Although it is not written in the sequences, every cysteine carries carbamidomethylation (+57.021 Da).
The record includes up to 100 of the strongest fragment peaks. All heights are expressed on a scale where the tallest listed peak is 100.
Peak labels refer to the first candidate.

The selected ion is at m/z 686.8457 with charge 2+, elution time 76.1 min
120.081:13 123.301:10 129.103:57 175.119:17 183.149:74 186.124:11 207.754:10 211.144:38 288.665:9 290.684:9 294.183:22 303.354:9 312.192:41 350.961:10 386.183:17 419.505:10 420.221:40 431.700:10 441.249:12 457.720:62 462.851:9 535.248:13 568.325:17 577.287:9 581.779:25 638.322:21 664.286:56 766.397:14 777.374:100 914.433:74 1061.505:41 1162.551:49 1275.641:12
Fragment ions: 175.119 [y1]; 420.221 [y4]; 535.248 [y5]; 664.286 [y6]; 777.374 [y7]; 914.433 [y8]; 457.720 [y8^2]; 1061.505 [y9]; 1162.551 [y10]; 581.779 [y10^2]; 1275.641 [y11]; 638.322 [y11^2]; 211.144 [b2]; 312.192 [b3]; 294.183 [b3-H2O]; 441.249 [b4-H2O]; 183.149 [a2]; 386.183 [internal TFH]; 120.081 [F immonium]
Call: PLTFHLEDSSAR, very strong
Formula: C60H93N17O20
Matched intensity: 79%
Bond coverage: 9 of 11
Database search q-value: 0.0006
Neutral mass: 1371.677 Da

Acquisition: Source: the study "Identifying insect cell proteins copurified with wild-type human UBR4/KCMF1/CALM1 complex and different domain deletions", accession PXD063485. Species of origin: Trichoplusia ni. Sample conditions: strain: High Five cells; material: purified recombinant human UBR4/KCMF1/CALM1 complex with copurified insect proteins; extract: HisTrap affinity and size-exclusion purification. The enzyme used for digestion was Asp-N. The fragmentation method was HCD, and the measurements were made on Orbitrap Exploris 480.